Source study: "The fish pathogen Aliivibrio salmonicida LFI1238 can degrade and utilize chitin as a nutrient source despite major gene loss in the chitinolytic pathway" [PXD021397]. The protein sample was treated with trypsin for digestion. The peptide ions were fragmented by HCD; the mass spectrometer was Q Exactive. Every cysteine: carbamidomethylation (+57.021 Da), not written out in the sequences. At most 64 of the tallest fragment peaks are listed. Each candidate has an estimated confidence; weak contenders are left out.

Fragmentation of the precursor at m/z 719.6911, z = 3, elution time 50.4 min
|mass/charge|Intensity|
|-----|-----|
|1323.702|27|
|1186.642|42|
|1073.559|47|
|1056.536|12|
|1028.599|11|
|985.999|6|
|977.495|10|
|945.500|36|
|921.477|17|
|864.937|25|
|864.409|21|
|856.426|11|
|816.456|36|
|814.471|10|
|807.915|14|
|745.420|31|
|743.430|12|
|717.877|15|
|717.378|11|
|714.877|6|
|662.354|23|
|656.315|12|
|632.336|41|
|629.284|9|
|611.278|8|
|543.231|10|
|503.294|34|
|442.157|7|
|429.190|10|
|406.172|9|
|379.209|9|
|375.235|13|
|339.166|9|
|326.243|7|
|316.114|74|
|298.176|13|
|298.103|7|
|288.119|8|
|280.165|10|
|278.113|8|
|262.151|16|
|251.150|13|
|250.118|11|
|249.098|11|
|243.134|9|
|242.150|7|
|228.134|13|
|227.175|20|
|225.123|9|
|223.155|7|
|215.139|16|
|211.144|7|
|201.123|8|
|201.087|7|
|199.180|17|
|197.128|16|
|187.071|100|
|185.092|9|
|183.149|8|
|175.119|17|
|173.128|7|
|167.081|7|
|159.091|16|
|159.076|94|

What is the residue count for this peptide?
18 residues in total.

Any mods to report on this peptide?
No modifications to list.

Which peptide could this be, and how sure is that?
DAELNYQHLQEALEQISR (confidence 99%)

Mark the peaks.
159.076 a2 | 173.128 int. IS-CO | 175.119 y1 | 187.071 b2 | 201.087 int. AE | 201.123 int. IS | 215.139 int. EL-CO | 223.155 int. HL-CO | 225.123 int. EL-H2O | 228.134 int. LN | 242.150 int. LQ | 243.134 int. EL | 250.118 int. NY-CO | 251.150 int. HL | 262.151 y2 | 278.113 int. NY | 288.119 a3 | 298.103 b3-H2O | 316.114 b3 | 375.235 y3 | 379.209 int. QHL | 406.172 int. NYQ | 429.190 int. YQH | 503.294 y4 | 543.231 int. NYQH | 632.336 y5 | 662.354 y11++ | 717.378 y12-H2O++ | 717.877 y12-H2O++ 13C | 745.420 y6 | 807.915 y13++ | 816.456 y7 | 856.426 y14-NH3++ | 864.937 y14++ | 921.477 y15++ | 945.500 y8 | 977.495 y16-NH3++ | 985.999 y16++ | 1056.536 y9-NH3 | 1073.559 y9 | 1186.642 y10 | 1323.702 y11

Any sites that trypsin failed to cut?
Zero missed sites.

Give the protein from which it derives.
Membrane associated sulfatase (VSAL_I0181, B6EPD8), residues 597 to 614.